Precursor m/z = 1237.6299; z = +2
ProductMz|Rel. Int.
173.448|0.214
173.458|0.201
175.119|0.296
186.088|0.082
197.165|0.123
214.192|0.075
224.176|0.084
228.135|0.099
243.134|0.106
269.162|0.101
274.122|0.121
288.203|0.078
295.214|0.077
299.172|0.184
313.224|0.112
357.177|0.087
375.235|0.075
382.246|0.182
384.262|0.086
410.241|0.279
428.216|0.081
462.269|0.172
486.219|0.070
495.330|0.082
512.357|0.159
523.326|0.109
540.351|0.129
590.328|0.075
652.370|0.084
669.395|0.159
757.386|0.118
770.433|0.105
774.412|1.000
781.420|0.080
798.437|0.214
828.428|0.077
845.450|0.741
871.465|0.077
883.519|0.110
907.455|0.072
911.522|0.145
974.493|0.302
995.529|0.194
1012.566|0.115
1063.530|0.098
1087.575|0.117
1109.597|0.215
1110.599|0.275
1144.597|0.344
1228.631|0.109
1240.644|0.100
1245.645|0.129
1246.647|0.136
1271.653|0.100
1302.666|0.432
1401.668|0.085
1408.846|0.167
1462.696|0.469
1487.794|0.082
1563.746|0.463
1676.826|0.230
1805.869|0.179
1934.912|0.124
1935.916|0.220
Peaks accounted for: [(175.119, "y1"), (288.203, "y2"), (375.235, "y3"), (462.269, "y4"), (590.328, "y5"), (774.412, "y7"), (845.450, "y8"), (974.493, "y9"), (1087.575, "y10"), (1144.597, "y11"), (1245.645, "y12"), (1302.666, "y13"), (1462.696, "y14"), (1563.746, "y15"), (1676.826, "y16"), (1805.869, "y17"), (1934.912, "y18"), (313.224, "b3"), (540.351, "b5"), (669.395, "b6"), (798.437, "b7"), (911.522, "b8"), (1012.566, "b9"), (757.386, "y7-NH3"), (828.428, "y8-NH3"), (224.176, "b2-H2O"), (295.214, "b3-H2O"), (410.241, "b4-NH3"), (523.326, "b5-NH3"), (652.370, "b6-NH3"), (214.192, "a2"), (512.357, "a5"), (1228.631, "precursor-H2O^2+"), (186.088, "int. AN"), (228.135, "int. NL"), (243.134, "int. LE"), (299.172, "int. LAN"), (357.177, "int. NLE"), (428.216, "int. ANLE"), (486.219, "int. NLEE"), (1246.647, "y12 iso1"), (1935.916, "y18 iso1")]
Likeliest peptide: KLANLEELTC(+57.02)GTGLEAPSQSSLR (secure, 99%)
Elemental formula: C103H176N30O38S; Theoretical neutral mass: 2473.2483 Da; Bond coverage: 18 of 22; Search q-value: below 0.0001; Protein: Valine--tRNA ligase (valS, D5RDI2); Location: 783-805; Precursor neutral mass: 2473.245 Da; Residues whose order the peaks leave open: K1-A3, N4-L5, P17-S18

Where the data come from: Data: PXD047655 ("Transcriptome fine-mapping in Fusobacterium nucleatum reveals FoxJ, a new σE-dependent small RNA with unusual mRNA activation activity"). Species of origin: Fusobacterium nucleatum subsp. nucleatum ATCC 23726. Sample conditions: strain: ATCC 23726; material: cells; genome: NZ_CP028109.1. The protease used was trypsin. Measured on Orbitrap Fusion (HCD).